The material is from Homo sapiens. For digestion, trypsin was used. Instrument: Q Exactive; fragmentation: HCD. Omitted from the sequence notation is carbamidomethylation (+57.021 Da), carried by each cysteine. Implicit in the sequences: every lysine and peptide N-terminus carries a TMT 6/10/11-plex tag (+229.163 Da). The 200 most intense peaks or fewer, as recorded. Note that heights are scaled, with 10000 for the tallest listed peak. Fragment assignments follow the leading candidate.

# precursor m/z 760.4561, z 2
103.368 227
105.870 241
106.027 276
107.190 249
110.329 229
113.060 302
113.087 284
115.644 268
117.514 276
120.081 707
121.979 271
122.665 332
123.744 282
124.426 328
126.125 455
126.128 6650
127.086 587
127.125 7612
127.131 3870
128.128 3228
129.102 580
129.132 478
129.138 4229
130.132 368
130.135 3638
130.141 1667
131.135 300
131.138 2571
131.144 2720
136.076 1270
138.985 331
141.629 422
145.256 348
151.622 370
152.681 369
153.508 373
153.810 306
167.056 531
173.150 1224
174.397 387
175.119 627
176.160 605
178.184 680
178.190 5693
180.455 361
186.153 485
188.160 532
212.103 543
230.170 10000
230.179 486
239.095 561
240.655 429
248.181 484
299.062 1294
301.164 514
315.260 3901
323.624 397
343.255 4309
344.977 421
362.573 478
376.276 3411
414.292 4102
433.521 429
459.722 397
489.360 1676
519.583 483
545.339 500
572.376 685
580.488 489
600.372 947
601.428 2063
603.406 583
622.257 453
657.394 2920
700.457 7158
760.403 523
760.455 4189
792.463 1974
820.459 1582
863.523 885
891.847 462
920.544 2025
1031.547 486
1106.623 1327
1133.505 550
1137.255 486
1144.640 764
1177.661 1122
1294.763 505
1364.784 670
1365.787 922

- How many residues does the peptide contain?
  Peptide length = 9 residues.

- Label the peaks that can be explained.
  y1 at 376.276, y2 at 489.360, y3 at 603.406, y4 at 700.457, y5 at 863.523, y6 at 920.544, y7 at 1106.623, y8 at 1177.661, b1 at 343.255, b2 at 414.292, b3 at 600.372, b4 at 657.394, b5 at 820.459, b7 at 1031.547, b8 at 1144.640, a1 at 315.260, a3 at 572.376, a5 at 792.463, prec(2+) at 760.455, int PN at 212.103, immonium Y at 136.076, cleaved tag at 230.170, tag reporter at 126.125, tag reporter at 126.128, tag reporter at 127.125, tag reporter at 127.131, tag reporter at 128.128, tag reporter at 129.132, tag reporter at 129.138, tag reporter at 130.132, tag reporter at 130.135, tag reporter at 130.141, tag reporter at 131.135, tag reporter at 131.138, tag reporter at 131.144

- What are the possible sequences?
  IAWGYPNLK, probability 0.99

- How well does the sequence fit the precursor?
  Using the theoretical m/z of 760.4555, one obtains an error of +0.8 ppm.

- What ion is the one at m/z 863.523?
  m/z 863.523, ion y5, the last 5 residues (YPNLK), charge 1+.